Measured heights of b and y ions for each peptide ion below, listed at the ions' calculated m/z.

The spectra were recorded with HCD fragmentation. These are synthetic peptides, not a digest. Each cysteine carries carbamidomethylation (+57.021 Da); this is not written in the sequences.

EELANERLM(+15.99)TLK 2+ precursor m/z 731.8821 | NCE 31
-----
147.113 (68) <y1>
259.092 (100) <b2>
260.197 (36) <y2>
361.245 (28) <y3>
372.177 (32) <b3>
443.214 (8) <b4>
478.246 (2) <b8++>
508.280 (8) <y4>
510.779 (5) <y8++>
546.298 (18) <y9++>
551.763 (5) <b9++>
557.257 (2) <b5>
602.287 (12) <b10++>
602.840 (68) <y10++>
621.364 (5) <y5>
658.829 (9) <b11++>
667.361 (22) <y11++>
686.299 (2) <b6>
777.465 (14) <y6>
842.400 (9) <b7>
906.508 (12) <y7>
955.484 (15) <b8>
1020.551 (31) <y8>
1091.588 (39) <y9>
1102.520 (20) <b9>
1203.567 (24) <b10>
1204.672 (24) <y10>
1316.651 (27) <b11>
-----

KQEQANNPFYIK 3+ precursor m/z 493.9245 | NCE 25
-----
147.113 (10) <y1>
257.161 (3) <b2>
257.635 (8) <b4++>
260.197 (9) <y2>
293.153 (4) <b5++>
334.194 (67) <y5++>
350.175 (9) <b6++>
386.203 (6) <b3>
391.216 (6) <y6++>
407.196 (23) <b7++>
423.260 (12) <y3>
448.237 (2) <y7++>
514.262 (20) <b4>
529.257 (1) <b9++>
570.329 (14) <y4>
585.299 (23) <b5>
610.788 (1) <b10++>
667.381 (100) <y5>
699.342 (24) <b6>
781.424 (21) <y6>
813.385 (15) <b7>
895.467 (7) <y7>
-----

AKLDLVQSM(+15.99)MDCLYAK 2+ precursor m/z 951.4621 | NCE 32
-----
147.113 (100) <y1>
200.139 (72) <b2>
218.150 (61) <y2>
381.213 (40) <y3>
428.250 (95) <b4>
541.334 (38) <b5>
640.403 (52) <b6>
654.328 (65) <y5>
769.355 (39) <y6>
1134.463 (63) <y9>
1262.521 (60) <y10>
1361.590 (34) <y11>
1589.701 (36) <y13>
-----

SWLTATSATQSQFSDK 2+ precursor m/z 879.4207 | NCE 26
-----
147.113 (4) <y1>
274.119 (100) <b2>
349.172 (16) <y3>
387.203 (28) <b3>
488.250 (28) <b4>
496.240 (18) <y4>
559.287 (7) <b5>
624.299 (6) <y5>
711.331 (36) <y6>
742.865 (4) <y14++>
839.389 (13) <y7>
940.437 (46) <y8>
1011.474 (45) <y9>
1098.506 (63) <y10>
1199.554 (72) <y11>
1270.591 (41) <y12>
1371.639 (54) <y13>
1484.723 (7) <y14>
-----

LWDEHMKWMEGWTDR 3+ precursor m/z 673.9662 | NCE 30
-----
175.119 (21) <y1>
300.171 (23) <b2>
391.194 (16) <y3>
415.198 (8) <b3>
544.240 (3) <b4>
563.761 (11) <b8++>
577.273 (14) <y4>
604.779 (8) <y9++>
629.281 (7) <b9++>
634.294 (68) <y5>
670.300 (10) <y10++>
681.299 (10) <b5>
693.802 (5) <b10++>
738.829 (27) <y11++>
763.337 (59) <y6>
803.350 (22) <y12++>
812.340 (5) <b6>
860.864 (100) <y13++>
894.377 (38) <y7>
940.435 (8) <b7>
953.904 (47) <y14++>
1080.457 (31) <y8>
1126.514 (3) <b8>
1208.552 (12) <y9>
1339.592 (3) <y10>
-----

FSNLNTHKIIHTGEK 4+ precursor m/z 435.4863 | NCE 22
-----
147.113 (3) <y1>
217.616 (1) <y4++>
235.108 (11) <b2>
286.145 (2) <y5++>
333.177 (1) <y3>
342.687 (1) <y6++>
349.151 (1) <b3>
354.873 (1) <y9+++>
388.556 (1) <y10+++>
399.229 (1) <y7++>
407.696 (1) <b7++>
426.570 (4) <y11+++>
434.225 (6) <y4>
435.907 (14) <b11+++>
463.277 (3) <y8++>
464.265 (9) <y12+++>
502.279 (55) <y13+++>
528.285 (1) <b9++>
531.290 (100) <y14+++>
571.283 (3) <y5>
582.330 (4) <y10++>
639.352 (15) <y11++>
653.357 (1) <b11++>
684.367 (3) <y6>
695.894 (11) <y12++>
732.391 (1) <b13++>
752.915 (1) <y13++>
796.431 (1) <y14++>
797.452 (1) <y7>
925.547 (1) <y8>
-----

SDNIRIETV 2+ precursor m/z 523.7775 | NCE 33
-----
118.086 (63) <y1>
203.066 (38) <b2>
219.134 (63) <y2>
293.651 (6) <b5++>
317.109 (13) <b3>
586.294 (40) <b5>
617.362 (43) <y5>
699.378 (19) <b6>
730.446 (33) <y6>
828.421 (100) <b7>
844.489 (78) <y7>
929.469 (38) <b8>
959.516 (11) <y8>
-----

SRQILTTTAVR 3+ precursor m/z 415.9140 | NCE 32
-----
175.119 (40) <y1>
186.603 (3) <b3++>
223.640 (2) <y4++>
243.145 (5) <b4++>
244.140 (11) <b2>
274.187 (11) <y2>
345.224 (32) <y3>
350.211 (6) <b6++>
372.199 (49) <b3>
446.272 (51) <y4>
485.283 (100) <b4>
547.320 (43) <y5>
598.367 (31) <b5>
648.367 (54) <y6>
699.415 (8) <b6>
761.452 (5) <y7>
-----

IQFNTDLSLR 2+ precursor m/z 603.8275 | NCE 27
-----
175.119 (2) <y1>
242.150 (39) <b2>
288.203 (1) <y2>
375.235 (4) <y3>
389.218 (3) <b3>
409.722 (1) <y7++>
488.319 (7) <y4>
503.261 (1) <b4>
547.285 (5) <y9++>
603.346 (10) <y5>
704.394 (10) <y6>
719.336 (1) <b6>
818.437 (21) <y7>
832.420 (1) <b7>
965.505 (100) <y8>
1093.564 (5) <y9>
-----

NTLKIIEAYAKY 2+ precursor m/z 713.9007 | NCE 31
-----
182.081 (7) <y1>
216.098 (65) <b2>
310.176 (100) <y2>
329.182 (30) <b3>
381.213 (34) <y3>
406.747 (4) <b7++>
442.266 (11) <b8++>
457.277 (10) <b4>
523.798 (1) <b9++>
544.277 (12) <y4>
549.813 (10) <y9++>
559.316 (1) <b10++>
570.361 (35) <b5>
606.355 (11) <y10++>
615.314 (16) <y5>
623.364 (3) <b11++>
656.879 (6) <y11++>
683.445 (15) <b6>
744.356 (14) <y6>
812.488 (11) <b7>
857.440 (25) <y7>
883.525 (29) <b8>
970.524 (31) <y8>
1046.588 (15) <b9>
1098.619 (26) <y9>
1117.625 (24) <b10>
1211.703 (9) <y10>
1245.720 (1) <b11>
-----

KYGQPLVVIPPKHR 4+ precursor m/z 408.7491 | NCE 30
-----
175.119 (12) <y1>
239.126 (2) <b4++>
269.166 (7) <y4++>
287.653 (4) <b5++>
292.166 (2) <b2>
312.178 (4) <y2>
315.871 (1) <y8+++>
317.693 (100) <y5++>
344.195 (1) <b6++>
349.187 (2) <b3>
374.235 (14) <y6++>
385.917 (8) <y10+++>
423.769 (5) <y7++>
440.273 (2) <y3>
473.303 (31) <y8++>
477.246 (48) <b4>
529.845 (3) <y9++>
537.326 (23) <y4>
574.298 (15) <b5>
578.372 (2) <y10++>
634.378 (71) <y5>
687.382 (8) <b6>
747.462 (11) <y6>
786.451 (1) <b7>
846.531 (3) <y7>
-----

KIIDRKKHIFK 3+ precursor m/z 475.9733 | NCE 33
-----
147.113 (40) <y1>
294.181 (48) <y2>
407.265 (7) <y3>
470.297 (60) <b4>
478.811 (13) <y7++>
510.327 (4) <b8++>
536.325 (10) <y8++>
544.324 (8) <y4>
566.869 (9) <b9++>
592.867 (80) <y9++>
626.398 (12) <b5>
640.404 (29) <b10++>
649.409 (100) <y10++>
754.493 (14) <b6>
800.514 (5) <y6>
882.588 (4) <b7>
-----

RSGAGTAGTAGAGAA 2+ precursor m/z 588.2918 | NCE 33
-----
161.092 (31) <y2>
218.114 (24) <y3>
289.151 (6) <y4>
301.156 (4) <b7++>
301.162 (4) <b3>
329.667 (2) <b8++>
346.172 (12) <y5>
372.199 (5) <b4>
380.191 (24) <b9++>
415.709 (23) <b10++>
417.209 (6) <y6>
429.220 (10) <b5>
444.220 (100) <b11++>
479.739 (42) <b12++>
508.249 (43) <b13++>
530.268 (14) <b6>
543.768 (2) <b14++>
601.305 (28) <b7>
658.327 (19) <b8>
759.374 (30) <b9>
830.411 (45) <b10>
887.433 (58) <b11>
958.470 (51) <b12>
1015.492 (56) <b13>
1086.529 (2) <b14>
-----

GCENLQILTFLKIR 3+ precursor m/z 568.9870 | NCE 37
-----
175.119 (24) <y1>
218.059 (43) <b2>
265.195 (2) <y4++>
288.203 (14) <y2>
338.729 (9) <y5++>
347.102 (5) <b3>
389.253 (14) <y6++>
416.298 (24) <y3>
445.795 (10) <y7++>
461.145 (4) <b4>
502.337 (9) <y8++>
529.382 (31) <y4>
566.366 (4) <y9++>
574.229 (7) <b5>
622.908 (4) <y10++>
676.450 (43) <y5>
679.930 (2) <y11++>
702.288 (2) <b6>
744.451 (3) <y12++>
777.498 (92) <y6>
815.372 (1) <b7>
890.582 (100) <y7>
1003.666 (54) <y8>
1131.725 (26) <y9>
1244.809 (4) <y10>
-----